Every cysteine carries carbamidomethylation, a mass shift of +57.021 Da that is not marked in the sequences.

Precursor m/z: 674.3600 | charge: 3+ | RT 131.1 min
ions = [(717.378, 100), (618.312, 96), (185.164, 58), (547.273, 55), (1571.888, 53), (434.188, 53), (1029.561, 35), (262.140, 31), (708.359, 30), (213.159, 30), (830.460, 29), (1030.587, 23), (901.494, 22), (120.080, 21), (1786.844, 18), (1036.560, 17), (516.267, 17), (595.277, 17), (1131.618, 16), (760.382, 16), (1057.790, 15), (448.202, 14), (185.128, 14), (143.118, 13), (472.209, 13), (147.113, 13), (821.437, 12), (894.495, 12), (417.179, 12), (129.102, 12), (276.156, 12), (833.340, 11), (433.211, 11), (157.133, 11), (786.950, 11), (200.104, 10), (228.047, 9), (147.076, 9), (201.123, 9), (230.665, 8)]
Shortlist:
1. VIMDFATLTGAAIVALGDDK (confidence 0.99)
Modifications: none; Theoretical neutral mass: 2020.0551 Da; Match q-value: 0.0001
Interpreted peaks: {"120.080": "imm. F", "129.102": "y1-H2O", "147.113": "y1", "157.133": "internal AI-CO", "185.128": "internal AI", "185.164": "a2", "200.104": "internal GAA", "213.159": "b2", "262.140": "y2", "434.188": "y4", "547.273": "y5", "618.312": "y6", "717.378": "y7", "760.382": "b7-H2O", "830.460": "y8", "901.494": "y9", "1029.561": "y11"}

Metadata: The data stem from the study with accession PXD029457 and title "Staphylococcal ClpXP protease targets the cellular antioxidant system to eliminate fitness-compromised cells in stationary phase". Source species: Staphylococcus aureus. The study asks how Staphylococcus aureus maintains population fitness in stationary phase after growth with excess glucose, proposing that acetate-induced protein damage triggers ClpXP-dependent cell death by degrading antioxidant capacity. Proteomes of a clpP mutant and wild type were compared in stationary phase, with three biological replicates per group. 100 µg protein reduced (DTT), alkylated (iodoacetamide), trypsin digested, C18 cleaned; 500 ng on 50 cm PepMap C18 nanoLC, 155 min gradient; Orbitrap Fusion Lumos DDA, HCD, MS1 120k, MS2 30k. Cleaved with trypsin. Mass spectrometer: Orbitrap Fusion Lumos.